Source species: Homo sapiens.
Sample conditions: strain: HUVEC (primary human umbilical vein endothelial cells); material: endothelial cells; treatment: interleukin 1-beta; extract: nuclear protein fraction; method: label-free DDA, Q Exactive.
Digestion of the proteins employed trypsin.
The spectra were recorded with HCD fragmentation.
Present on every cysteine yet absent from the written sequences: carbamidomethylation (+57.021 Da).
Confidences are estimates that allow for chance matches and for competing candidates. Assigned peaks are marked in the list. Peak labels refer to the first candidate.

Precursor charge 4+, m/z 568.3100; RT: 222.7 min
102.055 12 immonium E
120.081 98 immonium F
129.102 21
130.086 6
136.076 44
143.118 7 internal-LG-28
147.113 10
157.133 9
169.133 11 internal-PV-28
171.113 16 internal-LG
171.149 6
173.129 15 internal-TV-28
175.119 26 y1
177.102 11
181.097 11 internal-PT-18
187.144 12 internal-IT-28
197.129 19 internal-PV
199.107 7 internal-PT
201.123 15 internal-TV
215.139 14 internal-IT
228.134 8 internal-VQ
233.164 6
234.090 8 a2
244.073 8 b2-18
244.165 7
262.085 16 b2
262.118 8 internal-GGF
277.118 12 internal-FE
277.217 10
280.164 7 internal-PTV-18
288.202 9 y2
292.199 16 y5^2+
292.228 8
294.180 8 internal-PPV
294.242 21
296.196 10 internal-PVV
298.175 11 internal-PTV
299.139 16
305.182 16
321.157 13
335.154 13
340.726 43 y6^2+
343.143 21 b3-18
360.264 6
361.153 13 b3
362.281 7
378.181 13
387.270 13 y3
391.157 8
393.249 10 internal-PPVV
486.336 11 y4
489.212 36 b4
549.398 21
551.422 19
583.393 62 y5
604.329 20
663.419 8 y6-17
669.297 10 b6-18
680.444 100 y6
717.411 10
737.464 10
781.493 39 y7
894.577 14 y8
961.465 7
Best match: [+43.0058]-MSVQPTVSLGGFEITPPVVLR
Confidence in the match: 0.99
Modifications: carbamylation on the N-terminus
Molecular formula: C102H168N26O30S
Explained intensity: 69%
Cleavages seen: 11 of 20
Source protein: Nucleophosmin (NPM1, P06748)